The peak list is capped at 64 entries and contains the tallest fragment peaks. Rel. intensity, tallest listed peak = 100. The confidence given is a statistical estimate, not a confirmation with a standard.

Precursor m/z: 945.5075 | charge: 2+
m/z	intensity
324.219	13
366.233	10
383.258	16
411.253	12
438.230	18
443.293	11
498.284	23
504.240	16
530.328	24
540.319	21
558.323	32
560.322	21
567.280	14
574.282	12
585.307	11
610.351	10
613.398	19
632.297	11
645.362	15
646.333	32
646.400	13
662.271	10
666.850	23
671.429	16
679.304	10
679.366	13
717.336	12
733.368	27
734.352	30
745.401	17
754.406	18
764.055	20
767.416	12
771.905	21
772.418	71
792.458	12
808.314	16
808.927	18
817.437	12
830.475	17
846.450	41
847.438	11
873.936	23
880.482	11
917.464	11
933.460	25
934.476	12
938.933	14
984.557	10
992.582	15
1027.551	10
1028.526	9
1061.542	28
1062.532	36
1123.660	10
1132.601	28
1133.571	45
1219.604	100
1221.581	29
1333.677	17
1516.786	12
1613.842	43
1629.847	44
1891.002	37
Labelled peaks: y6 (646.333), y7 +S (733.368), y8 +I (846.450), y9 +S (933.460), y10 +Q (1061.542), y12 +SA (1219.604), y13 2+ +L (666.850), y15 2+ +PL (771.905), y16 +S (1629.847), b5 (558.323), b15 (1516.786), b5-H2O (540.319), b10-NH3 (1027.551)
Suggested sequence: FISPLLSAQSISTGNQAR 99%
Mods: none
Formula: C82H136N24O27
Monoisotopic mass: 1889.0007 Da
Mass error: -0.1 ppm
Protein: Acrosin-binding protein (Acrbp, Q3V140)
Precursor neutral mass: 1889.000 Da
Peptide ends: one end was not made by the enzyme
Residues the ladder does not order: F1-I2, P4-L5, S7-A8, T13-N15, Q16-R18

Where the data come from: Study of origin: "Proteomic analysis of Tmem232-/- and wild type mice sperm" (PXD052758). In terms of species, the sample is from Mus musculus. Conditions of this sample: material: sperm from caudal epididymis; time: 8 weeks old; multiplexed genotypes: Tmem232 knockout and wild type. Protease: trypsin. Mass spectrometer: timsTOF Pro. Where isotope peaks gave a fragment's charge, it was converted to its singly charged m/z.